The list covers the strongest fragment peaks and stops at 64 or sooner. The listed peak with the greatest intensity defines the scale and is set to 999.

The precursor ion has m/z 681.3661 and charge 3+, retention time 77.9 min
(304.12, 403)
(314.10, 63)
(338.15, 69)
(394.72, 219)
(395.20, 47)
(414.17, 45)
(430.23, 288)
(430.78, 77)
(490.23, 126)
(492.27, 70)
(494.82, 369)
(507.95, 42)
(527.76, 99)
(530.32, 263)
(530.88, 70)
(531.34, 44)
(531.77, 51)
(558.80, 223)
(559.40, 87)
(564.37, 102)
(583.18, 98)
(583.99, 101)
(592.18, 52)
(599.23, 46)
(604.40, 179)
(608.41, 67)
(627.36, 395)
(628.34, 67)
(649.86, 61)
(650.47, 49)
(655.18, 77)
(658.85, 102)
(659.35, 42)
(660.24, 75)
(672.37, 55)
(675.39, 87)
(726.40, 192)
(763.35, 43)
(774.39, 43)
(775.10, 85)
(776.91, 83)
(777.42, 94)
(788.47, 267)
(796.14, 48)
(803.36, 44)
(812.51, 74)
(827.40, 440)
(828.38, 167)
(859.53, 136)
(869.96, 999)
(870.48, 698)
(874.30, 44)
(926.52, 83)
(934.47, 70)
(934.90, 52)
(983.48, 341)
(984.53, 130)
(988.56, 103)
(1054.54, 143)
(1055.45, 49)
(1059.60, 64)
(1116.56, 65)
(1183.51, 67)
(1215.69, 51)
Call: [TMTpro]-ALDALAEAGVTVHADER
How sure: very high
Mods: a TMTpro tag on the N-terminus
Calculated mass: 2041.0765 Da
Error: -0.0 ppm
Share of listed intensity explained: 74%
Cleavages seen: 14 of 16
Protein match: Gamma-glutamyl phosphate reductase (proA, A0A291Q8B3)
Location: 287-303
Precursor neutral mass: 2041.076 Da
Fragment matches: 304.12 = y2; 314.10 = y5^2+; 394.72 = b5^2+; 414.17 = y7^2+; 430.23 = b6^2+; 490.23 = y4; 492.27 = y9^2+; 494.82 = b7^2+; 527.76 = y10^2+; 530.32 = b8^2+; 558.80 = b9^2+; 604.40 = b3; 608.41 = b10^2+; 627.36 = y5; 628.34 = y5 13C; 649.86 = b11-H2O^2+; 658.85 = b11^2+; 675.39 = b4; 726.40 = y6; 776.91 = b13^2+; 788.47 = b5; 812.51 = b14^2+; 827.40 = y7; 828.38 = y7 13C; 859.53 = b6; 869.96 = b15^2+; 926.52 = y8; 934.47 = b16^2+; 983.48 = y9; 984.53 = y9 13C; 988.56 = b7; 1054.54 = y10; 1055.45 = y10 13C; 1059.60 = b8; 1116.56 = b9; 1183.51 = y11; 1215.69 = b10

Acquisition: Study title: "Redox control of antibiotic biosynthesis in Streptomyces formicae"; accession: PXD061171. Derived from Streptomyces formicae. Sample details: material: whole-cell biomass; medium: SFM agar; time: 5 days growth. Protease for the digest: trypsin. Instrument used: Orbitrap Eclipse. Fragmentation used: CID. Low-resolution MS/MS; allow 0.5 m/z on fragment masses.